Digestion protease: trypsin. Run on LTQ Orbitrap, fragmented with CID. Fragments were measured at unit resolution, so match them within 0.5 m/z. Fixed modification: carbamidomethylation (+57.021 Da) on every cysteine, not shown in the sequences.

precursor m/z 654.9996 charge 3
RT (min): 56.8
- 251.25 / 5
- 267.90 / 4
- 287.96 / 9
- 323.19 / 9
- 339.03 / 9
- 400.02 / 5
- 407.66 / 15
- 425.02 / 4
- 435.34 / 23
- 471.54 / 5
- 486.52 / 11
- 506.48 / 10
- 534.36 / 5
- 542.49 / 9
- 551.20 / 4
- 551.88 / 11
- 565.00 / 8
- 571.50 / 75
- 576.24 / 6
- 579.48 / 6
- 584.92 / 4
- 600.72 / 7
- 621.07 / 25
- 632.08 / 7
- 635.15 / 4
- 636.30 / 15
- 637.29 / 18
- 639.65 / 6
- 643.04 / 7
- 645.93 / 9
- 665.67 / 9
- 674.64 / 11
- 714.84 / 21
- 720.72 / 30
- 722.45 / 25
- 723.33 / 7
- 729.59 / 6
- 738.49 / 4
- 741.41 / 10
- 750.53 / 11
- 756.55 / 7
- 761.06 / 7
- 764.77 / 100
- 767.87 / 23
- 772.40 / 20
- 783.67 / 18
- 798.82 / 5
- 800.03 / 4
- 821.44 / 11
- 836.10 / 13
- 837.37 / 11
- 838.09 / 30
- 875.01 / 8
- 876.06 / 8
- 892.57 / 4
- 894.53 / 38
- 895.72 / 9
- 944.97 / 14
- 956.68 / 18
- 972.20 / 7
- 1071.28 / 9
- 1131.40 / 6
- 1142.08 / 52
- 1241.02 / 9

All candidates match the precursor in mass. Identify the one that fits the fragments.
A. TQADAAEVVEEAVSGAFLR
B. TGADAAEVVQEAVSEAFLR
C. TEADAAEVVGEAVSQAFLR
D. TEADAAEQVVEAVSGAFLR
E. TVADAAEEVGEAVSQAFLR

The answer is B. Matched b and y ions by option: 4 for A, 12 for B, 4 for C, 4 for D and 3 for E.

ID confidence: 99%
Assigned peaks:
287.96 y2
407.66 b9^2+
435.34 y3
506.48 y4
571.50 b12^2+
635.15 y5
674.64 y12^2+
720.72 b15-18^2+
722.45 y6
723.33 y6 isotope
764.77 b16^2+
821.44 y7
892.57 y8